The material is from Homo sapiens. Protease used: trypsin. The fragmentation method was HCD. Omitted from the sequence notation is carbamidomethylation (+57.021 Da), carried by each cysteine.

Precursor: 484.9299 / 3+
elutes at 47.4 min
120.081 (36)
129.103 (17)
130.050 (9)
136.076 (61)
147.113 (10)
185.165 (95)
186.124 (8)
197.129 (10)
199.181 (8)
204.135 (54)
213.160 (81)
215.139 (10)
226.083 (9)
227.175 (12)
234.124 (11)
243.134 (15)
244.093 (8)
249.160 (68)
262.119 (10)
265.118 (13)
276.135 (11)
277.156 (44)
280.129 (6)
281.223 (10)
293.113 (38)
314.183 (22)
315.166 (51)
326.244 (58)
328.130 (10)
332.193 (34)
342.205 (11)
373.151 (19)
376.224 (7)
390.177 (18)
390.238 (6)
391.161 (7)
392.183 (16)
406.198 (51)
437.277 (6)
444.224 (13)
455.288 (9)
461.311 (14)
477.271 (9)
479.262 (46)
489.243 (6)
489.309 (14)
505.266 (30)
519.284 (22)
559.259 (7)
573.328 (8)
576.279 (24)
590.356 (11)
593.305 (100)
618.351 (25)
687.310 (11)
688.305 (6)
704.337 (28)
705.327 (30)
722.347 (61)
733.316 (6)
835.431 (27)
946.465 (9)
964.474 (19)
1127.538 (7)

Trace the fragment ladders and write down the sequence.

Precursor: m/z 484.9299; charge: 3+; neutral mass: 1451.768 Da.

y series, C-terminal residue first, counted from water plus a proton (19.018):
y1 147.113: +128.095 = K
y2 204.135: +57.022 = G
y3 332.193: +128.058 = Q
y4 479.262: +147.069 = F
y5 593.305: +114.043 = N
y6 722.347: +129.042 = E
y7 835.431: +113.084 = L/I
y8 964.474: +129.043 = E
y9 1127.538: +163.064 = Y
Spacing between the final y ion and MH+: 325.24 = a gap, left open

b fragments, read from the N-terminus, starting with one proton (1.007):
b2 213.160: +212.153 = a gap that could be L/I + V
b3 326.244: +113.084 = L/I
b4 489.309: +163.065 = Y
b5 618.351: +129.042 = E

Combined: (212.153 Da)LYELENFQGK. These steps give only the mass of each gap. Any L could be I.

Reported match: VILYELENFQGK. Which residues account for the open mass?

212.153: VI, 212.152 by calculation
Total: 1451.766 Da calculated, 1451.768 Da from the precursor.

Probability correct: 99%
Fragment annotation: imm F = 120.081, y1-H2O = 129.103, imm Y = 136.076, y1 = 147.113, a2 = 185.165, y2-H2O = 186.124, internal IL-CO = 199.181, y2 = 204.135, b2 = 213.160, internal EL-CO = 215.139, internal EN-H2O = 226.083, internal IL = 227.175, internal NF-CO = 234.124, internal EL = 243.134, internal EN = 244.093, internal LY-CO = 249.160, internal NF = 262.119, internal YE-CO = 265.118, internal FQ = 276.135, internal LY = 277.156, internal YE = 293.113, y3-H2O = 314.183, y3-NH3 = 315.166, b3 = 326.244, y3 = 332.193, internal ENF-H2O = 373.151, internal NFQ = 390.177, internal ILY = 390.238, internal ENF = 391.161, internal LYE = 406.198, a4 = 461.311, y4 = 479.262, b4 = 489.309, internal ILYE = 519.284, y5-NH3 = 576.279, a5 = 590.356, y5 = 593.305, b5 = 618.351, y6-H2O = 704.337, y6-NH3 = 705.327, y6 = 722.347, y7 = 835.431, y8-H2O = 946.465, y8 = 964.474, y9 = 1127.538